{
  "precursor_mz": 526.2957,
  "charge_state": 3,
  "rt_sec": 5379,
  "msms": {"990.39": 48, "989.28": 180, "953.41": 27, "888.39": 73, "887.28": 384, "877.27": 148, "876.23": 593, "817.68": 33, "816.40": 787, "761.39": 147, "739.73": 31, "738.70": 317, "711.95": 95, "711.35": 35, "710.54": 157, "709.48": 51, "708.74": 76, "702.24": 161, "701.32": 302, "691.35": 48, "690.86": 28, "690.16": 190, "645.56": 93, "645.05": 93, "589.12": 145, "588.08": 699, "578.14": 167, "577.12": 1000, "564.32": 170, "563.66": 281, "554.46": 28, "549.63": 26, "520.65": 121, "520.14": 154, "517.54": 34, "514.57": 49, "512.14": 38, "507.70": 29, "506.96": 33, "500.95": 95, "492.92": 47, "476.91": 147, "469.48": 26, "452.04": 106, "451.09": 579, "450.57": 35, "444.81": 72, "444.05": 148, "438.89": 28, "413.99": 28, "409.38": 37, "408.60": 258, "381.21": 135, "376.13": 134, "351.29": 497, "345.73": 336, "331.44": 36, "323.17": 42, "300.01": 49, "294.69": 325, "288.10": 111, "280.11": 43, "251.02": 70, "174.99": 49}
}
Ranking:
1) [TMTpro]-ASNLADIHYIR, firm
Modifications: a TMTpro tag on the N-terminus
Formula: C64[13C]7H114N18[15N]2O20
Monoisotopic mass: 1575.8694 Da
Precursor error: -2.6 ppm
Bonds covered: 9 of 10
Stretches of unproven order: S2-N3
Fragment assignments:
m/z 577.12: b3
m/z 816.40: y6
m/z 588.08: y4
m/z 876.23: b6
m/z 451.09: y3
m/z 351.29: y5(2+)
m/z 887.28: y7
m/z 345.73: b4(2+)
m/z 294.69: y4(2+)
m/z 701.32: y5
m/z 563.66: b8(2+)
m/z 408.60: y6(2+)
m/z 690.16: b4
m/z 989.28: b7
m/z 578.14: b3 iso1
m/z 702.24: y5 iso1
m/z 520.14: precursor-H2O(3+)
m/z 877.27: b6 iso1
m/z 444.05: y7(2+)
m/z 761.39: b5
m/z 589.12: y4 iso1
m/z 381.21: b5(2+)
m/z 376.13: b1
m/z 288.10: y2
m/z 452.04: y3 iso1
m/z 500.95: y8(2+)
m/z 645.05: b9(2+)
m/z 888.39: y7 iso1
m/z 174.99: y1
m/z 990.39: b7 iso1

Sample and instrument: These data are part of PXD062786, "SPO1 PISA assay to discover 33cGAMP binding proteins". Organism: Bacillus phage SPO1. Sample conditions: material: phage-infected cell lysate; extract: soluble protein after heat treatment (PISA); multiplexed conditions: buffer control, 3′3′-cGAMP 200 µM, 3′3′-cGG 200 µM; heat gradient 48–58 °C. Digestion of the proteins employed trypsin. Note that the data were acquired on Orbitrap Eclipse with CID fragmentation. Expect fragment mass errors of up to 0.5 m/z.